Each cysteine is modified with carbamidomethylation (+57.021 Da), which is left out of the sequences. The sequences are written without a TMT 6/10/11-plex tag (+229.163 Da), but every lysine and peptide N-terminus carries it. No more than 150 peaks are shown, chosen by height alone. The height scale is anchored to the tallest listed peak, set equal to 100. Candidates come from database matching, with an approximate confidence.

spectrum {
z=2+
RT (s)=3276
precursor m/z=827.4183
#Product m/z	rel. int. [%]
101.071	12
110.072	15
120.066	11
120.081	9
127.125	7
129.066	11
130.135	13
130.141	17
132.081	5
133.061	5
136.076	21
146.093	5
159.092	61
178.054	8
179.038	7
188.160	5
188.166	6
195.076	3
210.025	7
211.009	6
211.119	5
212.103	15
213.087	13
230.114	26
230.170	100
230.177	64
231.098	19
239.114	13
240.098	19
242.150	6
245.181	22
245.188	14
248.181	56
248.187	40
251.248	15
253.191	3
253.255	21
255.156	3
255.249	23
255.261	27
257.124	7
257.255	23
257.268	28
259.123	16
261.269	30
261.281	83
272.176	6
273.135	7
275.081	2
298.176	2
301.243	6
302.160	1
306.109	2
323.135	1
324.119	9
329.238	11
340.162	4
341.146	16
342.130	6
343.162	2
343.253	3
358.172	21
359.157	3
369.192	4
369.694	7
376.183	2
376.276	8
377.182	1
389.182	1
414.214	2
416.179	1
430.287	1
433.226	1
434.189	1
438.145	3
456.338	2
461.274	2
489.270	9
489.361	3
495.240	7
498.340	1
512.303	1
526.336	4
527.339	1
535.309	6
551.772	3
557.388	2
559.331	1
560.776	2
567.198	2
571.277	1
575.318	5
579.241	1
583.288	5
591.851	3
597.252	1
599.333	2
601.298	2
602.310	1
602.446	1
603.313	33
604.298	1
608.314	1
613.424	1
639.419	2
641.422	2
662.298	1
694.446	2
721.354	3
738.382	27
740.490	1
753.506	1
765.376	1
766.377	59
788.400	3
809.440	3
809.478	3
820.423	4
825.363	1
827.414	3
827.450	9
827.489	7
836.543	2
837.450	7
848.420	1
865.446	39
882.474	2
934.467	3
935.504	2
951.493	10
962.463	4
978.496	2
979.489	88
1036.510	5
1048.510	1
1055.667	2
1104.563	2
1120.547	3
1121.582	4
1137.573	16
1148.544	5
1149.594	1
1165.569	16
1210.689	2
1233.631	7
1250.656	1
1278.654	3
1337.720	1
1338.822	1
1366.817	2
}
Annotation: {"101.071": "imm(Q)", "120.066": "y1", "127.125": "reporter ion", "130.135": "reporter ion", "130.141": "reporter ion", "136.076": "imm(Y)", "159.092": "imm(W)", "230.114": "y2-H2O", "230.170": "whole tag", "231.098": "y2-NH3", "301.243": "a1", "329.238": "b1", "358.172": "y3-H2O", "359.157": "y3-NH3", "376.183": "y3", "377.182": "int. NYV", "414.214": "int. NWI", "438.145": "int. CNY", "461.274": "a2", "489.270": "b2", "575.318": "a3", "603.313": "b3", "738.382": "a4", "766.377": "b4", "827.414": "parent^2", "837.450": "a5", "848.420": "b5-NH3", "865.446": "b5", "951.493": "a6", "962.463": "b6-NH3", "979.489": "b6", "1137.573": "a7", "1148.544": "b7-NH3", "1165.569": "b7", "1250.656": "a8", "1278.654": "b8"}
Peptide: VCNYVNWIQQT, very strong, 99%
Modified residues: only the fixed ones; Theoretical neutral mass: 1652.8184 Da; Matched intensity: 44%; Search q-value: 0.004; Cleavage: one end was not made by the enzyme; Order not shown by the fragments: none

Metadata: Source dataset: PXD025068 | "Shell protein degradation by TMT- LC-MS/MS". The sample material stems from Spondylus gaederopus. enzyme=trypsin. Analysis was carried out on Q Exactive HF.